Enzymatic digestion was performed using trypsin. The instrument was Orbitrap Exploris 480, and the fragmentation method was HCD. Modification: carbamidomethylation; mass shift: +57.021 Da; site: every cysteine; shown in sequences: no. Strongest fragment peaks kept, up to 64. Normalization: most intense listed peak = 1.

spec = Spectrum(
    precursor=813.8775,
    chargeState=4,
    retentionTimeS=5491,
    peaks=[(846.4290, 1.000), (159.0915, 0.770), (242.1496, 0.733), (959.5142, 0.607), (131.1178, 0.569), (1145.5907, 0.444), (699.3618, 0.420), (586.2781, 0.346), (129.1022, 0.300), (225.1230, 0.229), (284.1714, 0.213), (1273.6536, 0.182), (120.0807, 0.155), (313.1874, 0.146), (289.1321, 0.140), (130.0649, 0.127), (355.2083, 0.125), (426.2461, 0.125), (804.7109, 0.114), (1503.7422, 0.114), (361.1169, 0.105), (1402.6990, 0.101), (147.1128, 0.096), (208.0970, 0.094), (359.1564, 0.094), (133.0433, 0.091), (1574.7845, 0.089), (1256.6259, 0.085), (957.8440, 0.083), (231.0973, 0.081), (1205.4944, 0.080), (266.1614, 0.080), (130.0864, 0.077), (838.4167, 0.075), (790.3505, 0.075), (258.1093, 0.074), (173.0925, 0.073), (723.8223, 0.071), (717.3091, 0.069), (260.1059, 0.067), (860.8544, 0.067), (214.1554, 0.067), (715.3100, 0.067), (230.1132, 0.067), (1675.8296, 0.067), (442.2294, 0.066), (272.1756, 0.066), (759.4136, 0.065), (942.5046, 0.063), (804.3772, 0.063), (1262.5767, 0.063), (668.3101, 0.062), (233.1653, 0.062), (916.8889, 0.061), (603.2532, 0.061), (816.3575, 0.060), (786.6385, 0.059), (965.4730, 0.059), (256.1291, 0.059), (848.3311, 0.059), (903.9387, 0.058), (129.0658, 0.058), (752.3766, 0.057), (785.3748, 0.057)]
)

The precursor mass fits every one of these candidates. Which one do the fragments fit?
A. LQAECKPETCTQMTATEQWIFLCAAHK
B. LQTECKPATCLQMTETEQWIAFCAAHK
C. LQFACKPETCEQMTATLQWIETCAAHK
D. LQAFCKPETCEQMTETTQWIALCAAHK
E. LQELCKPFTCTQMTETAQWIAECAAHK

A (LQAECKPETCTQMTATEQWIFLCAAHK).

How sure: almost certain, 99%
Fragment matches: 147.1128 [y1 +K], 284.1714 [y2 +H], 355.2083 [y3 +A], 426.2461 [y4 +A], 586.2781 [y5 +C], 699.3618 [y6 +L], 846.4290 [y7 +F], 959.5142 [y8 +I], 1145.5907 [y9 +W], 1273.6536 [y10 +Q], 1402.6990 [y11 +E], 1503.7422 [y12 +T], 752.3766 [y12^2], 1574.7845 [y13 +A], 1675.8296 [y14 +T], 838.4167 [y14^2], 903.9387 [y15^2 +M], 242.1496 [b2 +LQ], 313.1874 [b3 +A], 442.2294 [b4 +E], 723.8223 [b12^2], 129.1022 [y1-H2O], 130.0864 [y1-NH3], 266.1614 [y2-H2O], 1256.6259 [y10-NH3], 225.1230 [b2-NH3], 715.3100 [b12-NH3^2], 214.1554 [a2], 173.0925 [internal-TA], 230.1132 [internal-TQ], 231.0973 [internal-ET], 258.1093 [internal-EQ], 260.1059 [internal-QM], 289.1321 [internal-CK], 359.1564 [internal-TEQ], 361.1169 [internal-AEC], 120.0807 [F immonium], 133.0433 [C(cam) immonium], 159.0915 [W immonium]